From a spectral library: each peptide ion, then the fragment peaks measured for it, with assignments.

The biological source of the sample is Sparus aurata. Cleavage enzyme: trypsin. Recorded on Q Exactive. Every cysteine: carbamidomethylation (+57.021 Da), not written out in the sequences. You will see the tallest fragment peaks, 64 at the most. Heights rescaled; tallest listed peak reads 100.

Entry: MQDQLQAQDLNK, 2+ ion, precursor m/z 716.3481
101.071 / 17 imm Q
104.053 / 100 imm M
108.331 / 11
114.965 / 11
117.196 / 12
123.365 / 12
126.816 / 10
129.102 / 37 y1-H2O
133.061 / 13
139.593 / 11
147.112 / 23 y1
149.074 / 62
151.411 / 10
183.076 / 11
185.939 / 12
217.753 / 10
226.118 / 15
228.134 / 17 internal LN
243.079 / 25 b2-NH3
244.092 / 55 internal QD
260.106 / 69 b2
261.155 / 44 y2
270.181 / 15
355.124 / 23
357.177 / 14 internal DQL
358.105 / 16 b3-NH3
358.207 / 12
374.240 / 35 y3
375.133 / 17 b3
382.228 / 12
392.159 / 21
426.164 / 13
438.068 / 12
442.254 / 16
489.265 / 28 y4
556.271 / 25
613.161 / 13
633.306 / 19
688.358 / 59 y6
702.350 / 15
719.351 / 17
786.230 / 13
799.396 / 26 y7-NH3
816.417 / 39 y7
929.503 / 25 y8
933.442 / 17
1027.241 / 14
1043.483 / 14
1172.583 / 34 y10
1230.056 / 13
Confidence: 0.99

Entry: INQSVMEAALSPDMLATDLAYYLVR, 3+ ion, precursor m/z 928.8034
196.550 / 9
213.086 / 51 internal PD
228.134 / 14 b2
230.113 / 11
243.109 / 13 internal NQ
274.187 / 19 y2
283.040 / 10
300.118 / 24 internal SPD
344.127 / 24 internal PDM
387.271 / 18 y3
411.197 / 12
516.248 / 11
528.245 / 11 internal PDMLA
542.293 / 17 b5
550.333 / 42 y4
635.968 / 10
713.394 / 69 y5
735.435 / 11
777.517 / 11
784.433 / 80 y6
831.359 / 13
897.428 / 10
897.517 / 63 y7
916.900 / 11
944.149 / 11
944.443 / 27 b9
954.502 / 10
1012.543 / 50 y8
1113.589 / 100 y9
1126.551 / 16 b11-H2O
1144.559 / 20 b11
1184.627 / 94 y10
1209.573 / 12
1297.711 / 29 y11
1640.835 / 27 y14
1728.864 / 15
1769.080 / 14
2720.240 / 12
Confidence: 0.99

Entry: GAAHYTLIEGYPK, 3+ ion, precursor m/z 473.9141
99.516 / 10
102.055 / 10 imm E
109.982 / 10
110.072 / 38 imm H
110.561 / 9
129.102 / 27 y1-H2O
136.076 / 59 imm Y
139.694 / 9
145.849 / 9
147.113 / 26 y1
157.134 / 14
160.114 / 11
166.087 / 11
181.641 / 10
209.103 / 12 internal AH
223.201 / 11
226.155 / 18 y2-H2O
243.134 / 11 internal IE
244.166 / 100 y2
258.550 / 10
283.037 / 11
337.161 / 10 b4
372.166 / 10 internal AHY
381.034 / 10
398.317 / 11
438.918 / 10
442.252 / 14
464.252 / 20 y4
500.226 / 11 b5
575.284 / 19 y5-H2O
593.293 / 45 y5
601.271 / 16 b6
682.456 / 11
696.341 / 12 b7-H2O
706.374 / 11 y6
714.353 / 26 b7
760.431 / 12
1206.111 / 13
1455.991 / 12
Confidence: 0.99